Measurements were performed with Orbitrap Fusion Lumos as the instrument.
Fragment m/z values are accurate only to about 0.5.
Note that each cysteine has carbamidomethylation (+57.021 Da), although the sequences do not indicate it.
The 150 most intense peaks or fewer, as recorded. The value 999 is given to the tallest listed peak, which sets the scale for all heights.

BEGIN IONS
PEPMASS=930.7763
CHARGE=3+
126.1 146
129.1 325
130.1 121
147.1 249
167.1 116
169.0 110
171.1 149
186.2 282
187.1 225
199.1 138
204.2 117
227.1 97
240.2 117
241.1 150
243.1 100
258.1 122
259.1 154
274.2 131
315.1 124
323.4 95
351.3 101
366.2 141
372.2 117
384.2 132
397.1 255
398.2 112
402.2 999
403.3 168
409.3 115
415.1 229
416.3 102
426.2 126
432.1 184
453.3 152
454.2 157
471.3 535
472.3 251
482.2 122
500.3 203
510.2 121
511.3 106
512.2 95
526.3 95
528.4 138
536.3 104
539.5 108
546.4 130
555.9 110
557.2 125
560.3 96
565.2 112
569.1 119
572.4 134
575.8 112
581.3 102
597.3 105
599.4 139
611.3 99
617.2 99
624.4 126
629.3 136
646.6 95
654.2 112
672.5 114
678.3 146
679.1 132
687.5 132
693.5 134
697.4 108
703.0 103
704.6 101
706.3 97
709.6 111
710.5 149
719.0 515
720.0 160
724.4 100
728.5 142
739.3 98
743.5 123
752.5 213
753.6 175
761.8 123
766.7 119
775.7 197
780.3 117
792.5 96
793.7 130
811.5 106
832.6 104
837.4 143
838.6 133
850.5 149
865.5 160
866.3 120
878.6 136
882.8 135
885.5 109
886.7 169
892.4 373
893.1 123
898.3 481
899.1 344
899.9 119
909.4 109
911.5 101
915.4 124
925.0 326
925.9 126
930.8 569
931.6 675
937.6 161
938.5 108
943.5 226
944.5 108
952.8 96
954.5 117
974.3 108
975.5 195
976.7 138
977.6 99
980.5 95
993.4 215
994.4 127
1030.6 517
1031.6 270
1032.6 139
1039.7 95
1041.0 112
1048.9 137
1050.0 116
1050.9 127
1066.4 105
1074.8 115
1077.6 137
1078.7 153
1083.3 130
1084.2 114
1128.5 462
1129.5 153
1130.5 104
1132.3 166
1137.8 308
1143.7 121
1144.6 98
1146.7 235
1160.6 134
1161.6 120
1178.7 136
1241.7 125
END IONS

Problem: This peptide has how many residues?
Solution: A total of 25 residues.

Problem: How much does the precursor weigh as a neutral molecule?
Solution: 2789.307 Da [(m/z − 1.00728) × 3].

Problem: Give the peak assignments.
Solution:
147.1  y1
402.2  y4
569.1  y5
697.4  y6
1128.5  y10
1132.3  y20^2
415.1  b4
528.4  b5
865.5  b8
993.4  b9
1178.7  b11
719.0  b13^2
775.7  b14^2
129.1  y1-H2O
471.3  y5-H3PO4
599.4  y6-H3PO4
943.5  y9-H3PO4
1030.6  y10-H3PO4
898.3  parent-H3PO4^3
925.0  parent-H2O^3
403.3  y4 iso1
944.5  y9-H3PO4 iso1
994.4  b9 iso1
1031.6  y10-H3PO4 iso1
1129.5  y10 iso1

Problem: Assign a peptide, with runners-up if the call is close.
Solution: EGLDISHLQGQEELLSSQEKS(ph)PGTK (95%)